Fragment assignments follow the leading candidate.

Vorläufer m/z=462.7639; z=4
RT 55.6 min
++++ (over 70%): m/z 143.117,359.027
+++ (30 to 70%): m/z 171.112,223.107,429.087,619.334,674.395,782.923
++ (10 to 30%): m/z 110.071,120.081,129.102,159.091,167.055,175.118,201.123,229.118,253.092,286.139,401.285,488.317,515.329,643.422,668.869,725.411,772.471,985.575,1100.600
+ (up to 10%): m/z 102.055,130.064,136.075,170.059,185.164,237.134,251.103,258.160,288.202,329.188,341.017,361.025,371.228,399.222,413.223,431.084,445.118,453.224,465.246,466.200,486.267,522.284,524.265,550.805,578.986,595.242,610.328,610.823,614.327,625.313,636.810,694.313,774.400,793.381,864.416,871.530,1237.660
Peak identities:
y1 +R 175.12
y2 +I 288.20
y3 +L 401.29
y4 +N 515.33
y5 +K 643.42
y6 +E 772.47
y6(3+) 258.16
y7 +V 871.53
y8 +N 985.58
y9 +D 1100.60
y9(2+) 550.81
y10 +H 1237.66
y10(2+) 619.33
y10(3+) 413.22
y11(2+) +V 668.87
y12(2+) +L 725.41
y13(2+) +D 782.92
y13(3+) 522.28
y15(3+) +GI 578.99
b2 +IG 171.11
b4 +ID 399.22
y10-H2O(2+) 610.33
y10-NH3(2+) 610.82
a2 143.12
a4 371.23
internal ID-CO 201.12
internal ID 229.12
internal VH 237.13
internal HD 253.09
internal GID 286.14
internal DLVH 465.25
internal VHDN 466.20
immonium E 102.06
immonium H 110.07
Proposed peptide: IGIDLVHDNVEKNLIR - firm, 99%
Modified residues: none | Formula: C81H138N24O25 | Precursor mass error: -0.0 ppm | Protein match: Tektin-5 (TEKT5, Q96M29) | Measured neutral mass: 1847.026 Da

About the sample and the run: The biological material was derived from Homo sapiens. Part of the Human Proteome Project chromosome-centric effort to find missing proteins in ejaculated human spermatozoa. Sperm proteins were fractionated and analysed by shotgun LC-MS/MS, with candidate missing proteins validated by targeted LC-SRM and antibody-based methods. Sample conditions: material: ejaculated spermatozoa. The enzyme used for digestion was trypsin. The fragmentation method was HCD.